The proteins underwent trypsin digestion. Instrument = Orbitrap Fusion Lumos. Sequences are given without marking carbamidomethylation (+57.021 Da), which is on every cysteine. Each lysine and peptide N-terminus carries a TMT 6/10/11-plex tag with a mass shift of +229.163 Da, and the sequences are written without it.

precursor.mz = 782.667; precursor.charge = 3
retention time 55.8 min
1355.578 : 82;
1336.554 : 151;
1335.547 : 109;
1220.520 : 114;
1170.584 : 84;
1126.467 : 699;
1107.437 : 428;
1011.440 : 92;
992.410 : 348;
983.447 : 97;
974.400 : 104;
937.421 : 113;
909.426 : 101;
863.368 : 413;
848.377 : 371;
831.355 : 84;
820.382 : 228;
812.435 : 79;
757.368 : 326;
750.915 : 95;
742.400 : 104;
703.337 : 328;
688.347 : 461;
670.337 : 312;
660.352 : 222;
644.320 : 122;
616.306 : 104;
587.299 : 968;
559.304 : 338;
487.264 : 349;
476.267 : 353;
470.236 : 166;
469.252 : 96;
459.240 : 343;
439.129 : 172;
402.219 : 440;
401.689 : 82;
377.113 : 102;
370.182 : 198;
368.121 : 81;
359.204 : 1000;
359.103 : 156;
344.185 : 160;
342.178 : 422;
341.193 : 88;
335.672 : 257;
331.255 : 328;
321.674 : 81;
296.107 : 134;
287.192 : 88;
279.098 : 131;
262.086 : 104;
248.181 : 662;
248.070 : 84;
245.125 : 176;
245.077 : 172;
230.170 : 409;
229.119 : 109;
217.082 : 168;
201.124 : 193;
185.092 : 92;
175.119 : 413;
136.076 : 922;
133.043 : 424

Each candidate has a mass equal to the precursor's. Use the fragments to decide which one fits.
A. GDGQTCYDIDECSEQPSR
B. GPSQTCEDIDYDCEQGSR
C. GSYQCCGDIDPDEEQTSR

Best fit: A

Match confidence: almost certain
Ions assigned: y3 = 359.204 | b4 = 587.299 | immonium Y = 136.076 | b8 = 1126.467 | b5 = 688.347 | b2 = 402.219 | y9 = 1107.437 | immonium C(cam) = 133.043 | y3-NH3 = 342.178 | y7 = 863.368 | y1 = 175.119 | tag ion = 230.170 | b6 = 848.377 | y4 = 487.264 | y8 = 992.410 | b3 = 459.240 | a4 = 559.304 | y6 = 703.337 | b5-H2O = 670.337 | a6 = 820.382 | a5 = 660.352 | int(DI-CO) = 201.124 | y2-NH3 = 245.125 | int(CYD) = 439.129 | int(DE) = 245.077 | int(SE) = 217.082 | y4-NH3 = 470.236 | int(ECS-H2O) = 359.103 | y11 isotope = 1336.554 | int(YD) = 279.098 | y10 = 1220.520 | int(DI) = 229.119 | y11 = 1335.547 | y8-H2O = 974.400 | y5 = 616.306 | int(TC) = 262.086 | int(ECS) = 377.113 | a7 = 983.447 | y4-H2O = 469.252 | b7 = 1011.440 | int(PS) = 185.092 | b1 = 287.192 | y3-H2O = 341.193 | int(CS) = 248.070 | b6-NH3 = 831.355